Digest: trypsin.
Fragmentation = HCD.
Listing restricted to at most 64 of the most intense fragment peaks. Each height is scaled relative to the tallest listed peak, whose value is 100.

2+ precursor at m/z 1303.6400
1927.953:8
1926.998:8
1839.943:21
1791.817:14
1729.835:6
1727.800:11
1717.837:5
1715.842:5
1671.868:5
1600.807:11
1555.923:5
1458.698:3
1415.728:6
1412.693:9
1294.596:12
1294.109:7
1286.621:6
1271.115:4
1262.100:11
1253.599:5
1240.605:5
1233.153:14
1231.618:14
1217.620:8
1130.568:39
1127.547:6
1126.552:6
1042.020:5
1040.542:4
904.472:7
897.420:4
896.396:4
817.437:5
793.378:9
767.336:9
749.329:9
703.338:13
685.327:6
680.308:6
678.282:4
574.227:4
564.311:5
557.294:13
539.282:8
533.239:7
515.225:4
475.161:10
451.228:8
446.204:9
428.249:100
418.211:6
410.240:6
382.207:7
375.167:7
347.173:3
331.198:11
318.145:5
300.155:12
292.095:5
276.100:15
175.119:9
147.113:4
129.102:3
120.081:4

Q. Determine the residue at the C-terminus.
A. Lysine (K)

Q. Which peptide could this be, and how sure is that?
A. GAM(+15.99)VASFSPAAGQLATPESFIEPPSK - secure

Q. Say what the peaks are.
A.
147.11  y1
331.20  y3
428.25  y4
557.29  y5
817.44  y7
904.47  y8
1130.57  y10
1231.62  y11
1415.73  y13
1600.81  y15
1671.87  y16
1839.94  y18
1927.00  y19
276.10  b3
375.17  b4
446.20  b5
533.24  b6
680.31  b7
767.34  b8
129.10  y1-H2O
410.24  y4-H2O
539.28  y5-H2O
382.21  b5-CH4SO
515.23  b6-H2O
703.34  b8-CH4SO
749.33  b8-H2O
1127.55  b13-CH4SO
1286.62  b14-H2O
1458.70  b16-H2O
347.17  a4
418.21  a5
318.15  internal-AM(+15.99)V
120.08  F immonium